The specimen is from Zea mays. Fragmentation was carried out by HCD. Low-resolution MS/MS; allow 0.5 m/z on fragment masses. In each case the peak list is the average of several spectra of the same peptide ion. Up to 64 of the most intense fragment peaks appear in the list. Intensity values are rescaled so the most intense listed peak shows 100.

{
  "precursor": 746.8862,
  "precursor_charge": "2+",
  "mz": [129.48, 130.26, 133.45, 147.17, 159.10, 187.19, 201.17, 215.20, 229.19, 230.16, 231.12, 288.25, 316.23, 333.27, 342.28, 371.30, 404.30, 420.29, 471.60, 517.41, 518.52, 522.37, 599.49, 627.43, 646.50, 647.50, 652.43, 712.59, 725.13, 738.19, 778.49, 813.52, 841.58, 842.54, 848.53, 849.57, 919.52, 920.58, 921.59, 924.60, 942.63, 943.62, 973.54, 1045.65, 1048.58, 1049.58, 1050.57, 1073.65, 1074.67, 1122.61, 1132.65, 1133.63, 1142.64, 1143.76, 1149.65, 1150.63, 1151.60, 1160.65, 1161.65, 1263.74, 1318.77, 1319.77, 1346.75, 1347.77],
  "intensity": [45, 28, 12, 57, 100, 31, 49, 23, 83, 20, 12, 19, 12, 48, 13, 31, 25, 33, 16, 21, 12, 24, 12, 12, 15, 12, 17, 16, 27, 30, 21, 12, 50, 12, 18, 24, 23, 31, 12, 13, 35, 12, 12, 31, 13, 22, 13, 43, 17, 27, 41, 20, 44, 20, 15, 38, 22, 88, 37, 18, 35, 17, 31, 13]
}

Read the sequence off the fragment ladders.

At charge 2+, a precursor m/z of 746.8862 gives a neutral mass of 1491.758 Da.

y series, read from the C-terminus, starting from water plus a proton (19.018):
y1 147.17: +128.15 = K/Q
y2 333.27: +186.10 = W
y3 420.29: +87.02 = S
y5 652.43: +232.14 = possibly C + E, or M + T (order not shown)
y? 1122.61: +470.18 = an open gap
Gap between the last y ion and the whole peptide (MH+): 370.16 = an open gap

Take a proton (1.007) as the start and read the b series from the N-terminus:
b2 215.20: +214.19 = possibly D + V, or L/I + T (order not shown)
b3 371.30: +156.10 = R
b5 599.49: +228.19 = possibly D + L/I, or E + V, or M + P, or N + N (order not shown)
b6 712.59: +113.10 = L/I
b7 841.58: +128.99 = E
b8 942.63: +101.05 = T
b9 1073.65: +131.02 = M
b10 1160.65: +87.00 = S
b11 1346.75: +186.10 = W
The whole peptide (MH+ - H2O) lies 128.00 above the last b ion, matching K/Q

Combined: [214.19 Da]R[228.19 Da]LETMSW(K/Q). These steps give only the mass of each gap. L = Leu or Ile.

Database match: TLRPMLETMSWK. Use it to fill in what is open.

214.19 Da is TL, whose residues add up to 214.132.
228.19 Da is PM, whose residues add up to 228.093.
Calculated mass 1491.758 Da; observed 1491.758 Da.

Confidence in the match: 0.99
Peaks accounted for: 159.10 = imm W | 1160.65 = b10+ | 147.17 = y1+ | 841.58 = b7+ | 333.27 = y2+ | 1142.64 = b10-H2O+ | 1073.65 = b9+ | 1161.65 = b10+ isotope | 942.63 = b8+ | 420.29 = y3+ | 371.30 = b3+ | 1346.75 = b11+ | 187.19 = a2+ | 738.19 = p-H2O++ | 1122.61 = y9+ | 215.20 = b2+ | 1143.76 = b10-H2O+ isotope | 652.43 = y5+ | 1074.67 = b9+ isotope | 712.59 = b6+ | 1347.77 = b11+ isotope | 924.60 = b8-H2O+ | 316.23 = y2-NH3+ | 943.62 = b8+ isotope | 842.54 = b7+ isotope | 813.52 = a7+ | 599.49 = b5+